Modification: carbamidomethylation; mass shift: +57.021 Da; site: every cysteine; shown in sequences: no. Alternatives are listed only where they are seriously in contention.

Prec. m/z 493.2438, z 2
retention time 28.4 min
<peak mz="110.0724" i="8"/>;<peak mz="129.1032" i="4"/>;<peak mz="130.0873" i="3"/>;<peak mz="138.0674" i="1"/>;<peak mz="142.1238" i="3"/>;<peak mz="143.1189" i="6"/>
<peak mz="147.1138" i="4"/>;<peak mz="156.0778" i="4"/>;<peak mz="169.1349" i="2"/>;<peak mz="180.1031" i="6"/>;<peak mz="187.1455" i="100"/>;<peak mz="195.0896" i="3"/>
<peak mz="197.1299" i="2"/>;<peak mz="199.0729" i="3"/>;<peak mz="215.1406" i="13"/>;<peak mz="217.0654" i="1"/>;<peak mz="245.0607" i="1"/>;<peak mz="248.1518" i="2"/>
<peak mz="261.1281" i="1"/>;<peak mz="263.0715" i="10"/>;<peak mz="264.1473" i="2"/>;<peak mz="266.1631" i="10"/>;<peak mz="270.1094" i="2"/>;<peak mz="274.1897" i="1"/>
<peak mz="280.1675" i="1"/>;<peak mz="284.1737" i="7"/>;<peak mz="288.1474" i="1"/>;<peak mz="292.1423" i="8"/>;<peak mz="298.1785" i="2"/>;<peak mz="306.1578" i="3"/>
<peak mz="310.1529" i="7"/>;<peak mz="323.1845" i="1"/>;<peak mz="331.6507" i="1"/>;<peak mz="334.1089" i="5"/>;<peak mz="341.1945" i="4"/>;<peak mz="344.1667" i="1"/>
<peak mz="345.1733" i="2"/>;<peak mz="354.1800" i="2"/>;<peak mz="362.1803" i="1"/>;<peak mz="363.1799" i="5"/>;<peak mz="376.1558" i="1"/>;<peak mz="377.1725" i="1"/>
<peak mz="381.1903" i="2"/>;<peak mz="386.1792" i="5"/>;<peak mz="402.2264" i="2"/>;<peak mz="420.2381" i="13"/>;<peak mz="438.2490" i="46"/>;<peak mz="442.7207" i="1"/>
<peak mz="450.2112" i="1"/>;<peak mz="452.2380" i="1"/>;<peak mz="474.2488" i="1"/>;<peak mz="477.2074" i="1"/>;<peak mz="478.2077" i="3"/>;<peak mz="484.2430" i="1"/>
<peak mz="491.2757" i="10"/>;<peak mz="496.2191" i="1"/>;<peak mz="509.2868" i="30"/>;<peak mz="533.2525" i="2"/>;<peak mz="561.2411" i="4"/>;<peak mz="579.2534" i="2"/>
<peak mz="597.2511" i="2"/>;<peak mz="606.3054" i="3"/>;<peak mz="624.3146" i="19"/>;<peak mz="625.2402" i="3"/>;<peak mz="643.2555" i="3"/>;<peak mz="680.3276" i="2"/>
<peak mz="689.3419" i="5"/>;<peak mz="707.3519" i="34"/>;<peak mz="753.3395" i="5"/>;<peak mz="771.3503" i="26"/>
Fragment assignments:
* 110.07 = immonium H
* 129.10 = y_1-H2O
* 130.09 = y_1-NH3
* 147.11 = y_1
* 187.15 = a_2
* 195.09 = internal GH
* 197.13 = b_2-H2O
* 215.14 = b_2
* 261.13 = internal LM[Oxidation]
* 263.07 = internal M[Oxidation]D
* 266.16 = y_2-H2O
* 284.17 = y_2
* 292.14 = internal PGH
* 298.18 = b_3-CH4SO
* 323.18 = y_3-H2O
* 334.11 = internal M[Oxidation]DA
* 341.19 = y_3
* 344.17 = b_3-H2O
* 354.18 = y_7-CH4SO++
* 362.18 = b_3
* 363.18 = internal APGH
* 376.16 = internal LM[Oxidation]D
* 377.17 = y_7-H2O++
* 386.18 = y_7++
* 420.24 = y_4-H2O
* 438.25 = y_4
* 442.72 = y_8++
* 477.21 = b_4
* 484.24 = precursor-H2O++
* 509.29 = y_5
* 606.31 = y_6-H2O
* 624.31 = y_6
* 707.35 = y_7-CH4SO
* 753.34 = y_7-H2O
* 771.35 = y_7
Interpretation: TLM[Oxidation]DAPGHK (confidence 0.99)
Modified residues: oxidation on M3
Chemical formula: C41H68N12O14S
Precursor error: +3.2 ppm
Backbone bonds with an ion: 8 of 8
Taxon: Homo sapiens
Measured neutral mass: 984.473 Da
Order taken from the database: none

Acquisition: The sample analysed here came from Homo sapiens. Precursor fragmentation: HCD.